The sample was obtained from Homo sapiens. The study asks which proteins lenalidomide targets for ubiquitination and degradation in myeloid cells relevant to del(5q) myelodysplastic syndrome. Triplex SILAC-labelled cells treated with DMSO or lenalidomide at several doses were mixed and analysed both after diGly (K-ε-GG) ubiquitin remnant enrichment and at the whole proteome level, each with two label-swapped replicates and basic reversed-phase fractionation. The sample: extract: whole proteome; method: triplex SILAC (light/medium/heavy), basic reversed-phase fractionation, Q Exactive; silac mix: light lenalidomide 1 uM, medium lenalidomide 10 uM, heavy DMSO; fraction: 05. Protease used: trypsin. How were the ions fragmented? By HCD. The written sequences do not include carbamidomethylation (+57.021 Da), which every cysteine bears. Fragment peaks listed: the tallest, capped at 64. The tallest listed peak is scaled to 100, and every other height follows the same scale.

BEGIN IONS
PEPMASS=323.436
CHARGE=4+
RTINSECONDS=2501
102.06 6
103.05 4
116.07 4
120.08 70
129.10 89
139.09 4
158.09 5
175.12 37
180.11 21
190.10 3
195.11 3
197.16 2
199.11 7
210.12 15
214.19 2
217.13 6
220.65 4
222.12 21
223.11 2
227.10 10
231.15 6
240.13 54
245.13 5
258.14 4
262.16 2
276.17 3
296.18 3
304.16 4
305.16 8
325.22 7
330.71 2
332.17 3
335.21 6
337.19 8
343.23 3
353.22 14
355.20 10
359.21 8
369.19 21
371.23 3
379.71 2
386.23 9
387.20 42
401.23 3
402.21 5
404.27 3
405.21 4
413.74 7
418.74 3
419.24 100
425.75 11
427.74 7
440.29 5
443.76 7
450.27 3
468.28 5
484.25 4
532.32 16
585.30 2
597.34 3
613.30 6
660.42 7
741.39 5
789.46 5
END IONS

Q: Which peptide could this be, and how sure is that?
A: EKFPEKIPFR - 0.99

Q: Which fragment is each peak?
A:
- 102.06: a1
- 120.08: immonium F
- 158.09: y1-NH3
- 175.12: y1
- 199.11: internal PE-CO
- 210.12: y3++
- 217.13: internal FP-CO
- 227.10: internal PE
- 240.13: b2-H2O
- 245.13: internal FP
- 258.14: b2
- 296.18: y7+++
- 305.16: y2-NH3
- 330.71: y5++
- 337.19: internal PEK-H2O
- 353.22: internal EKI-H2O
- 355.20: internal PEK
- 371.23: internal EKI
- 386.23: y6-H2O++
- 387.20: b3-H2O
- 401.23: y3-H2O
- 402.21: y3-NH3
- 405.21: b3
- 419.24: y3
- 427.74: b7-H2O++
- 443.76: y7++
- 468.28: internal PEKI
- 484.25: b4-H2O
- 532.32: y4
- 613.30: b5-H2O
- 660.42: y5
- 741.39: b6-H2O
- 789.46: y6

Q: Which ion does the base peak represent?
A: Peak m/z 419.24 -> y3: the last 3 residues (PFR), charge 1+.

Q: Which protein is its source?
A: Serine/threonine-protein kinase mTOR (MTOR, P42345), residues 2369 to 2378.